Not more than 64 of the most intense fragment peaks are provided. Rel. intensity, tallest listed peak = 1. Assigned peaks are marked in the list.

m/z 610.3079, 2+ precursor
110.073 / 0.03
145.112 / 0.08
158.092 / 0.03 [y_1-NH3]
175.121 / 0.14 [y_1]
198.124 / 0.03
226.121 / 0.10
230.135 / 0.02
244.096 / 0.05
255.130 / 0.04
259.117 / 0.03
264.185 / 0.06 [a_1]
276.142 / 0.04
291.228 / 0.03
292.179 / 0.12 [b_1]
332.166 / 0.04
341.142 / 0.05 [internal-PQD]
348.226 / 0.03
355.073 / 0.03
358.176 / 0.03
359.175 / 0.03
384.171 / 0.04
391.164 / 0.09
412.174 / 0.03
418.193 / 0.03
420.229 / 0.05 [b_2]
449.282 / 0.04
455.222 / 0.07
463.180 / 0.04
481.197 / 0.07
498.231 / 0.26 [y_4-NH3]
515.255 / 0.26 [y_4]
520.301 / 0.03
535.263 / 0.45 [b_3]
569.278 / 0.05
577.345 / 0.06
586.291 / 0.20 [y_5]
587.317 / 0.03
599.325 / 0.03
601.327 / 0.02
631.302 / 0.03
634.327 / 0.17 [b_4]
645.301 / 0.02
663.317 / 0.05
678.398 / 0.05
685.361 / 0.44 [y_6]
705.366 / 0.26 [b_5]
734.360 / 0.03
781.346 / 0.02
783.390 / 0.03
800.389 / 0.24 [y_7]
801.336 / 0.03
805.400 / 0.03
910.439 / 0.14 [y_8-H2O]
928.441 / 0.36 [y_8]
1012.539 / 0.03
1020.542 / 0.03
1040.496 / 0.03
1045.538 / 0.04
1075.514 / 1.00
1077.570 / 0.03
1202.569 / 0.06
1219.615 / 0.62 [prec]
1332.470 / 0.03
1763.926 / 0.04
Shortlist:
* (itraq4)-FQDVAPQDR [0.99]
Chemical formula: C50[13C]3H82N15[15N]O17
Monoisotopic mass: 1218.6115 Da
Precursor mass error: -8.4 ppm
Share of listed intensity explained: 58%
Residues whose order the peaks leave open: P6-D8

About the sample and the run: Species sampled: Acidithiobacillus ferrooxidans ATCC 53993. The sample: strain: ATCC 53993; material: cells; itraq mix: control (114), adapted to 100 mM CdSO4 (115), 60 min shock in 75 mM CdSO4 (116). Proteolytic enzyme: trypsin. Acquired on TripleTOF 5600.